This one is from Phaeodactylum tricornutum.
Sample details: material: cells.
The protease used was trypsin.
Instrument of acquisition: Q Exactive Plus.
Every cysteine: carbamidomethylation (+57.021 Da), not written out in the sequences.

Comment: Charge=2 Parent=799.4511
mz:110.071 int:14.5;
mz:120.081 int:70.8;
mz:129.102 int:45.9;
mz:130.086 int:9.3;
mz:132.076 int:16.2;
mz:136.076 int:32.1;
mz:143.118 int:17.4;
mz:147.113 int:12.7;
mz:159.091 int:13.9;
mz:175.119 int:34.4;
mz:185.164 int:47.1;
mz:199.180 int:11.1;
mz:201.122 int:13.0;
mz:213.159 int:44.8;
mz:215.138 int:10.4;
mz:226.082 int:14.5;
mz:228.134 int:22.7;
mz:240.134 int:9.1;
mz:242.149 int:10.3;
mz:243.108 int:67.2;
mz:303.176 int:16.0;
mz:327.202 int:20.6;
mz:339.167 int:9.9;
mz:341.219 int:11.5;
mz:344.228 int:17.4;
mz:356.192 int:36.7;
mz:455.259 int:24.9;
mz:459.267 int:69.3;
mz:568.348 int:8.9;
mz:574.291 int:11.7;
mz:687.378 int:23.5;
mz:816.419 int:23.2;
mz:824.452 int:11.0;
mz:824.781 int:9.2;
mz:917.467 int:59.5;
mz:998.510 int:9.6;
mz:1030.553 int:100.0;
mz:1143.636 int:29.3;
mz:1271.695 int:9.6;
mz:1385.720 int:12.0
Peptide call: VINQILTEIDGVGAR - very high
Chemical formula: C69H120N20O23 | Backbone bonds with an ion: 11 of 14
Assigned peaks: y(1) 175.12; a(2) 185.16; b(2) 213.16; int LT 215.14; int IN 228.13; int QI 242.15; int NQ 243.11; y(3) 303.18; b(3) 327.20; int INQ 356.19; b(4) 455.26; y(5) 459.27; b(5) 568.35; y(6) 574.29; y(7) 687.38; y(8) 816.42; y(9) 917.47; y(10) 1030.55; y(11) 1143.64; y(12) 1271.70